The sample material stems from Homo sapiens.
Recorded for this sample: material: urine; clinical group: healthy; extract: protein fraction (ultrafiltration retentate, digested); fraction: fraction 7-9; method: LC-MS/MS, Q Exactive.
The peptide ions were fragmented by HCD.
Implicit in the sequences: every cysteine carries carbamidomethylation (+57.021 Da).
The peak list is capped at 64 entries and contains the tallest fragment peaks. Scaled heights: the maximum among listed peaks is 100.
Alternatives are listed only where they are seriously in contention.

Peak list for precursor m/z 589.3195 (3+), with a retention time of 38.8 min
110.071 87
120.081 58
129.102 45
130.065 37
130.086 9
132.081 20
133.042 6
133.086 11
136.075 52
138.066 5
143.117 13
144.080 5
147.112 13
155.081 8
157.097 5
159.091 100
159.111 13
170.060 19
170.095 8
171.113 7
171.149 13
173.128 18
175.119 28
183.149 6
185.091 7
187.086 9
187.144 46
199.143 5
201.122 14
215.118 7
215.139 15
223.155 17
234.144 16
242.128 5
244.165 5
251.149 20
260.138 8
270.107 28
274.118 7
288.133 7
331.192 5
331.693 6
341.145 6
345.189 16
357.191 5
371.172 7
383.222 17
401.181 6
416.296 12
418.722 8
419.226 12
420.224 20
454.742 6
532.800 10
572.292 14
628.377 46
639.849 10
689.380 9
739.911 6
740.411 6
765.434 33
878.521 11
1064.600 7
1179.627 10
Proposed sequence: WTTVVDWIHPDLKR
Confidence in the match: confident, 99%
Mods: none
Calculated mass: 1764.9311 Da
Backbone bonds with an ion: 10 of 13
Protein: Complement factor I (CFI, P05156)
Protein's organism: Homo sapiens
Ion assignments: 175.119 [y(1)], 416.296 [y(3)], 628.377 [y(5)], 765.434 [y(6)], 383.222 [y(6)^2], 878.521 [y(7)], 1064.600 [y(8)], 532.800 [y(8)^2], 1179.627 [y(9)], 639.849 [y(10)^2], 689.380 [y(11)^2], 739.911 [y(12)^2], 288.133 [b(2)], 371.172 [b(3)-H2O], 260.138 [a(2)], 401.181 [internal VDW], 110.071 [imm H], 159.091 [imm W], 740.411 [y(12)^2+i]